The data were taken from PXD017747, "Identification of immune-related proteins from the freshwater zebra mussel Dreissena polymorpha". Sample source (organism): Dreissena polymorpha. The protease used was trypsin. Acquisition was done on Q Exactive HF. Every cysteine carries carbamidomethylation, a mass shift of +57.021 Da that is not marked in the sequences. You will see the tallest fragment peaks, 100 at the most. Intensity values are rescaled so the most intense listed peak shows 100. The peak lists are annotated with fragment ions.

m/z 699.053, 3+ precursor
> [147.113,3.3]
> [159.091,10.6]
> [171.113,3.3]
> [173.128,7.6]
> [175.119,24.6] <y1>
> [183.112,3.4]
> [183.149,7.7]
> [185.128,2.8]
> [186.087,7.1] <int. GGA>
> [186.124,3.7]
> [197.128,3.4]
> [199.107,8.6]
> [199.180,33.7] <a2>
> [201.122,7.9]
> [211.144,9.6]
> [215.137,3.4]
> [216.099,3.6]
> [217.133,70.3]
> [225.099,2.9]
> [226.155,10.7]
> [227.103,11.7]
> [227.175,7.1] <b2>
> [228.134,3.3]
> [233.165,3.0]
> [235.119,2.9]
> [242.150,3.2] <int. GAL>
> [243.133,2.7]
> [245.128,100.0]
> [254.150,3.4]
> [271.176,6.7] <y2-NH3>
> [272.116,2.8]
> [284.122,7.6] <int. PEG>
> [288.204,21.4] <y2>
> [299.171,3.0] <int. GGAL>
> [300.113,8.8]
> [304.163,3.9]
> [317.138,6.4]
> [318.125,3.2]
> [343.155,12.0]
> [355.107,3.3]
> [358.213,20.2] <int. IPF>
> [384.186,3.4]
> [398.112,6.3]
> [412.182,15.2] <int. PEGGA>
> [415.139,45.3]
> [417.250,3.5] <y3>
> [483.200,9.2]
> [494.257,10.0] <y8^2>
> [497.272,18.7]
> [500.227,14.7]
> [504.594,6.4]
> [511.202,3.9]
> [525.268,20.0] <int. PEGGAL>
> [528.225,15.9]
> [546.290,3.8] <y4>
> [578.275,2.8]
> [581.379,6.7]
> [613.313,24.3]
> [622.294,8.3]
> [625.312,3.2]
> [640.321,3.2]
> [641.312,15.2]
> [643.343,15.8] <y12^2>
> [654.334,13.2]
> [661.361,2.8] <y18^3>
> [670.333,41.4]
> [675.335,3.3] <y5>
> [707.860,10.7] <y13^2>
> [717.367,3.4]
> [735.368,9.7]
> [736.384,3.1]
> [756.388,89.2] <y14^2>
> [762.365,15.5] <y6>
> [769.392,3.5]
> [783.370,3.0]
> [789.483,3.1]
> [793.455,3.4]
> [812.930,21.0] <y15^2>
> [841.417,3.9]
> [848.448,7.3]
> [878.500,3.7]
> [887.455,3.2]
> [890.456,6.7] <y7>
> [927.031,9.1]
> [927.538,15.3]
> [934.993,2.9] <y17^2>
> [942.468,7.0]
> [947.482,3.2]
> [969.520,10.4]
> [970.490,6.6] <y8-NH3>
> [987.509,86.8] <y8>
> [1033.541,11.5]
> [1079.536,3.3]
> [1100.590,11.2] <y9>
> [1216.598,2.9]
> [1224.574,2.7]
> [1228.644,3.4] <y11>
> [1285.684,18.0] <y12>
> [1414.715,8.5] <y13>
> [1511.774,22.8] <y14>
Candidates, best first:
1. LIPFLPEGGALPKSEEELR, confident
Mods: none
Molecular formula: C96H155N23O29
Monoisotopic mass: 2094.1361 Da
Intensity explained: 43%
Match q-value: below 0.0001
Precursor neutral mass: 2094.137 Da